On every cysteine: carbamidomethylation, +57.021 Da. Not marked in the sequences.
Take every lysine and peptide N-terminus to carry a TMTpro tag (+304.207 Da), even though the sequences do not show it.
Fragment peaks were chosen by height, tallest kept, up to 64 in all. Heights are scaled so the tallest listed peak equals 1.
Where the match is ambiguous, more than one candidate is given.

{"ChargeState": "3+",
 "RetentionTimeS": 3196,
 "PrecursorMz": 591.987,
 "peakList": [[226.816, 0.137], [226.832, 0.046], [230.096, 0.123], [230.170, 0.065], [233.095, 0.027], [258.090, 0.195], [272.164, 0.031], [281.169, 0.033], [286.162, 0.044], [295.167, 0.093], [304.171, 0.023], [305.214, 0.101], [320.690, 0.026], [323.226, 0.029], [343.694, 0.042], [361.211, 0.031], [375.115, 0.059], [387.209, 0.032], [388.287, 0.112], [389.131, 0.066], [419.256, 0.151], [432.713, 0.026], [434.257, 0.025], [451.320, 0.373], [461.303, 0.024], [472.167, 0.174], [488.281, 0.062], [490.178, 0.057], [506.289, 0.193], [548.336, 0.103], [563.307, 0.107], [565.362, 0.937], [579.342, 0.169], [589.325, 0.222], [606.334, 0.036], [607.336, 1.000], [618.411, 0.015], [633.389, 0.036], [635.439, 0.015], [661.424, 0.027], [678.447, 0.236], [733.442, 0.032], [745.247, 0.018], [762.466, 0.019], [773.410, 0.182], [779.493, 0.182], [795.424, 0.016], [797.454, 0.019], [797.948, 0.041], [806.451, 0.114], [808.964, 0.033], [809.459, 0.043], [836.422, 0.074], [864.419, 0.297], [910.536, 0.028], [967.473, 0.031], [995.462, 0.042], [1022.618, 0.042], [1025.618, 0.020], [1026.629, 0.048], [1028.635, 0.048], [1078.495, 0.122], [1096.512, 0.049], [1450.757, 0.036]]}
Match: NSTPCMTINK, probability 0.99
Calculated mass: 1772.9410 Da
Matched intensity: 71%
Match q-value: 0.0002
Organism: Bdellovibrio bacteriovorus
Observed mass: 1772.939 Da
Stretches of unproven order: P4-C5
Explained peaks: 230.096 -> PC-CO internal | 233.095 -> MT internal | 258.090 -> PC internal | 305.214 -> cleaved tag | 389.131 -> PCM internal | 419.256 -> b1 | 451.320 -> y1 | 488.281 -> b2-H2O | 490.178 -> TPCM internal | 506.289 -> b2 | 548.336 -> y2-NH3 | 565.362 -> y2 | 579.342 -> a3 | 589.325 -> b3-H2O | 607.336 -> b3 | 661.424 -> y3-NH3 | 678.447 -> y3 | 762.466 -> y4-NH3 | 779.493 -> y4 | 836.422 -> a5 | 864.419 -> b5 | 910.536 -> y5 | 995.462 -> b6 | 1078.495 -> b7-H2O | 1096.512 -> b7

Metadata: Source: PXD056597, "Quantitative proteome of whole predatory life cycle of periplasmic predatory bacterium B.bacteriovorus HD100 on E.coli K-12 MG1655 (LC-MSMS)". The sample derives from Bdellovibrio bacteriovorus HD100. Experimental condition: strain: HD100 and K-12 MG1655; material: cell pellet; genotype: wild type; medium: Ca/HEPES buffer. Peptides were generated by digestion with trypsin. Source instrument: Orbitrap Fusion Lumos.